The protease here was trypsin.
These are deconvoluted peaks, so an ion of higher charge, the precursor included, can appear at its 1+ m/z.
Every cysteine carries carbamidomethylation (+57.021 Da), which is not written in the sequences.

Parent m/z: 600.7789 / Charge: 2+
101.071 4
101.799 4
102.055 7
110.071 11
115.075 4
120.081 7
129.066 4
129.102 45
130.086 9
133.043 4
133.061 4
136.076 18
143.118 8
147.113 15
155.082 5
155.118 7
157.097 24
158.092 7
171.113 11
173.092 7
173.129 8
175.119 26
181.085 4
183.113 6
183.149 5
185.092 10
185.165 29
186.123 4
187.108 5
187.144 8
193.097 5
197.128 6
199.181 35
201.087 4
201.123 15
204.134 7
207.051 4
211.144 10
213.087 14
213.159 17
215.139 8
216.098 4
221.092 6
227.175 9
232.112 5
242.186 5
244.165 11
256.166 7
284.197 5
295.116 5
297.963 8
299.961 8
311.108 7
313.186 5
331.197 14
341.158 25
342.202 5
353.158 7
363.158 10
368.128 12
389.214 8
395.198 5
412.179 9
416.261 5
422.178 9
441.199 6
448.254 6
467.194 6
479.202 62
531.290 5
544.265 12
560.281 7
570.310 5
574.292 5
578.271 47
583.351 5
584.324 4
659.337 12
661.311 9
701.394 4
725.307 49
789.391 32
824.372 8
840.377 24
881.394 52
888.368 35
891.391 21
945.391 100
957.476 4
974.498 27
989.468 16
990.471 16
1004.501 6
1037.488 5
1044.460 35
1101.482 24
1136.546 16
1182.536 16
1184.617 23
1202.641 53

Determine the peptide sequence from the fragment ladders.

With m/z 600.7789 and charge 2+, the precursor has a neutral mass of 1199.543 Da.

y fragments, read from the C-terminus, starting with one water and one proton (19.018):
y1 175.119: +156.101 = R
y3 422.178: +247.059 = a gap consistent with C(+57.02) + S
y4 479.202: +57.024 = G
y5 578.271: +99.069 = V
y6 725.307: +147.036 = M(+15.99)
y7 888.368: +163.061 = Y
y8 945.391: +57.023 = G
y9 1044.460: +99.069 = V
y10 1101.482: +57.022 = G
From the final y ion to the full peptide (MH+): 99.07 = V

For the b series, read from the N-terminus and start from a proton (1.007):
b ion 157.097: +156.090 = a gap consistent with R, or G + V
b ion 256.166: +99.069 = V
b ion 313.186: +57.020 = G

What the steps support is VGVGYM(+15.99)VG[gap 247.059]R; they leave the rest open.

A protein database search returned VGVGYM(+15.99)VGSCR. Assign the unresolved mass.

247.059 = SC(+57.02) (calculated 247.063)
The whole peptide comes to 1199.543 Da, against 1199.543 measured.

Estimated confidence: near certain
Fragment ions: 945.39 is y8, 479.20 is y4, 881.39 is y8-CH4SO, 725.31 is y6, 578.27 is y5, 129.10 is a2, 1044.46 is y9, 888.37 is y7, 175.12 is y1, 157.10 is b2, 1101.48 is y10, 136.08 is Imm-Y, 368.13 is int. GYM(+15.99), 363.16 is y6²⁺, 661.31 is y6-CH4SO, 422.18 is y3, 824.37 is y7-CH4SO, 158.09 is y1-NH3, 256.17 is b3, 467.19 is int. VGYM(+15.99), 1037.49 is y10-CH4SO, 313.19 is b4, 133.04 is Imm-C(cam)